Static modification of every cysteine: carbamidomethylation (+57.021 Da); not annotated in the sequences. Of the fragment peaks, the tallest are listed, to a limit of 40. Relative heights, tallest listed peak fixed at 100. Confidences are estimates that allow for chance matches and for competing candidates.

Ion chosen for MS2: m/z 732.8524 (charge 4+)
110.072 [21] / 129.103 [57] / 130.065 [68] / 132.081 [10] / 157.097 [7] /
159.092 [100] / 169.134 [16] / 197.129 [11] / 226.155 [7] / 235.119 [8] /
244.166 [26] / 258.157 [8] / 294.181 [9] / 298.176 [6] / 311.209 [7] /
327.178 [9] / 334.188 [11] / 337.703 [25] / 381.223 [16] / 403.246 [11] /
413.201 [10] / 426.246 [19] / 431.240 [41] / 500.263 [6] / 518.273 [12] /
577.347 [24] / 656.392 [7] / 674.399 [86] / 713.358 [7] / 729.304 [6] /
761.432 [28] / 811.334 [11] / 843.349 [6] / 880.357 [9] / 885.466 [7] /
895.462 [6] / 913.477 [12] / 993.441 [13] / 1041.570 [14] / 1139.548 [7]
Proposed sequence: no confident match

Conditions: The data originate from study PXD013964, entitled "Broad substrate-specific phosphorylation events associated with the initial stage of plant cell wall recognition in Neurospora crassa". In terms of species, the sample is from Neurospora crassa. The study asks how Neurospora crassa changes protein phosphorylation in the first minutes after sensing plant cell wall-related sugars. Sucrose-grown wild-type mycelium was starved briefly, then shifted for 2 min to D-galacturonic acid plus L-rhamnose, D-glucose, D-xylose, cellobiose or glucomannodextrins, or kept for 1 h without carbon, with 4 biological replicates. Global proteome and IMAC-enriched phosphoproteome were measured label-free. Sample conditions: strain: FGSC 2489; genotype: wild type; medium: Vogel's salts, pre-grown on 2% sucrose; treatment: no carbon; time: 1 hour; extract: IMAC phosphopeptide enrichment. Measurements were performed with Q Exactive as the instrument.